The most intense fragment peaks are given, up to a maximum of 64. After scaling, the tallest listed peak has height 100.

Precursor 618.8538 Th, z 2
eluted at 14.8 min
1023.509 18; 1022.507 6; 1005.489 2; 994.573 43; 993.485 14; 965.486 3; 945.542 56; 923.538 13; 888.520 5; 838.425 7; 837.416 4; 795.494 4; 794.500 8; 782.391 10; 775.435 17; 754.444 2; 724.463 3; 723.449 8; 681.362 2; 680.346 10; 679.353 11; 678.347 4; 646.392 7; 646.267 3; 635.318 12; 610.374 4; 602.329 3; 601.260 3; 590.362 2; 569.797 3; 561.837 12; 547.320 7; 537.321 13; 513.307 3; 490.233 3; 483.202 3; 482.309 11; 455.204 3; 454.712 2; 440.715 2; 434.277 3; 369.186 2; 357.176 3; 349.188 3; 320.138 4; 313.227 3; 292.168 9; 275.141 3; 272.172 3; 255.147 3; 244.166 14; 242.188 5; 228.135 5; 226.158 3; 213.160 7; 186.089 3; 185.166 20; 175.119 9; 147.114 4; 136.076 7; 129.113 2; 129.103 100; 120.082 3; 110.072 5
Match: YKGIEVVTATR (confident, 99%)
PTMs: none
Calculated monoisotopic mass: 1235.6874 Da
Share of listed intensity explained: 24%
Bonds covered: 7 of 10
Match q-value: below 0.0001
Source protein: Coenzyme A disulfide reductase (DEACI_2851, A0A8S0W420)
Location: 75-85
Neutral mass: 1235.693 Da
Residues the ladder does not order: V7-T10
Interpreted peaks: y(1)+ = 175.119, y(5)+ = 547.320, y(6)+ = 646.392, y(7)+ = 775.435, y(8)+ = 888.520, y(9)+ = 945.542, y(10)++ = 537.321, b(2)+ = 292.168, b(3)+ = 349.188, b(2)-NH3+ = 275.141, R immonium = 129.113, Y immonium = 136.076
Probable co-eluting peptide: IKAEALQPLPR, 2+, precursor 618.38. Ions: b(2)+ = 242.188, y(2)+ = 272.172, b(3)+ = 313.227, y(4)+ = 482.309, b(5)+ = 513.307, y(5)+ = 610.374, y(8)+ = 923.538, y(9)+ = 994.573

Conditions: Species sampled: Acididesulfobacillus acetoxydans. The sample: strain: DSM 29876; material: cells; medium: anoxic basal medium with glycerol and yeast extract; time: mid-exponential phase; treatment: nitrate as electron acceptor (20 mM nitrate). The protein sample was treated with trypsin for digestion. The fragmentation method was HCD, and the measurements were made on Orbitrap Exploris 480.